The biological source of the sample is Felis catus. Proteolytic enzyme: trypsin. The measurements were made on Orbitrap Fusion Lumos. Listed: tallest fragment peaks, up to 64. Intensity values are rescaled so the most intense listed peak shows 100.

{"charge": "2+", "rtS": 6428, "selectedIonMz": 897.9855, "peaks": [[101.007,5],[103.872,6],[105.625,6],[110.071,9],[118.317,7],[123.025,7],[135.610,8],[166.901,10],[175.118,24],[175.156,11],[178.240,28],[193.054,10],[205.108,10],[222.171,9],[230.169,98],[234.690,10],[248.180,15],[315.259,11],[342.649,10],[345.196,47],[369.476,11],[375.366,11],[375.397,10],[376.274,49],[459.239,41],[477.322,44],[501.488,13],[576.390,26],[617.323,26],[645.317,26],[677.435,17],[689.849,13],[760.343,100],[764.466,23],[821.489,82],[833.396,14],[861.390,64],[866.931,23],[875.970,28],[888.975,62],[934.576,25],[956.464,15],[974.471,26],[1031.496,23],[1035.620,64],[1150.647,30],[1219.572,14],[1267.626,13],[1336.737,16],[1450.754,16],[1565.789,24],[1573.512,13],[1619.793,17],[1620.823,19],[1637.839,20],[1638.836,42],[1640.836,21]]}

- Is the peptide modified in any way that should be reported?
  Yep: a TMT 6/10/11-plex tag on the N-terminus and a TMT 6/10/11-plex tag on K12.

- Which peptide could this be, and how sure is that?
  (+229.16)-DNWDTLGSTVTK(+229.16) [99%]

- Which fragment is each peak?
  whole tag: 230.169
b1: 345.196
y1: 376.274
b2: 459.239
y2: 477.322
y3: 576.390
a3: 617.323
b3: 645.317
y4: 677.435
b4: 760.343
y5: 764.466
y6: 821.489
a5: 833.396
b5: 861.390
precursor-H2O++: 888.975
y7: 934.576
b6-H2O: 956.464
b6: 974.471
b7: 1031.496
y8: 1035.620
y9: 1150.647
b9: 1219.572
y10: 1336.737
y11: 1450.754